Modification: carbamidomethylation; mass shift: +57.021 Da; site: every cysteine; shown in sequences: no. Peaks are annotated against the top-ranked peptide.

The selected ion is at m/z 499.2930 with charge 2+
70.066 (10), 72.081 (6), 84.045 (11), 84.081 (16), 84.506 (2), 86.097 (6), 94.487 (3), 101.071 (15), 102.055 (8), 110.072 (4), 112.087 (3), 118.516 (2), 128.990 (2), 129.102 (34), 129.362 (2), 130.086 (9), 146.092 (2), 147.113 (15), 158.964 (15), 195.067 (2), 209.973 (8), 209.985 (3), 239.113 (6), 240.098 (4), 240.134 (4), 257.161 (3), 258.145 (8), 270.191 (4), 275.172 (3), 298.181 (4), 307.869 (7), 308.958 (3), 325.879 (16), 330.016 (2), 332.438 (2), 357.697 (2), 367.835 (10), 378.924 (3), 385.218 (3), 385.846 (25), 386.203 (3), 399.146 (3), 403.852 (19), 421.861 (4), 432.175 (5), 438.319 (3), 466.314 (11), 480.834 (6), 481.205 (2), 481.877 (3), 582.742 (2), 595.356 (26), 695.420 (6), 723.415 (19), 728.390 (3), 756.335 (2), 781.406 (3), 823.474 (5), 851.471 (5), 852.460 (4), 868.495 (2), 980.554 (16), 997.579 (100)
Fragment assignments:
y1+ +K 147.113
y2+ +Q 275.172
y6+ 728.390
b2+ +RL 270.191
b4+ +PV 466.314
b5+ +E 595.356
b5++ 298.181
b6+ +Q 723.415
b7+ +Q 851.471
y1-H2O+ 129.102
y1-NH3+ 130.086
y2-H2O+ 257.161
y2-NH3+ 258.145
y3-H2O+ 385.218
y3-NH3+ 386.203
y7-H2O+ 823.474
a4+ 438.319
a6+ 695.420
parent+ 997.579
Imm-P 70.066
Imm-V 72.081
Imm-E-H2O 84.045
Imm-K-NH3 84.081
Imm-L/I 86.097
Imm-Q 101.071
Imm-E 102.055
Imm-R-NH3 112.087
Leading candidate: RLPVEQQK
Conf.: 0.99
Mods: none
Theoretical neutral mass: 996.5716 Da
Intensity explained: 63%
Bond coverage: 5 of 7
Source protein: Adenylate kinase (adkA, A0A060HR20)
Precursor neutral mass: 996.571 Da
Residues whose order the peaks leave open: R1-L2, P3-V4

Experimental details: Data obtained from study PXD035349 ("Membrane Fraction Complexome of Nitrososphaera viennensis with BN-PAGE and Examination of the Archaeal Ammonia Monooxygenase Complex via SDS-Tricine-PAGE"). The sample was obtained from Nitrososphaera viennensis EN76. Experimental condition: strain: EN76; material: membrane fraction; medium: freshwater medium with ammonium chloride and pyruvate; setting: continuous bioreactor culture; extract: n-dodecyl-beta-D-maltoside solubilised membrane proteins, gel bands. The protein sample was treated with trypsin for digestion. The mass spectrometer used for acquisition was Q Exactive HF. Charge deconvolution was applied to those fragments whose charge was readable.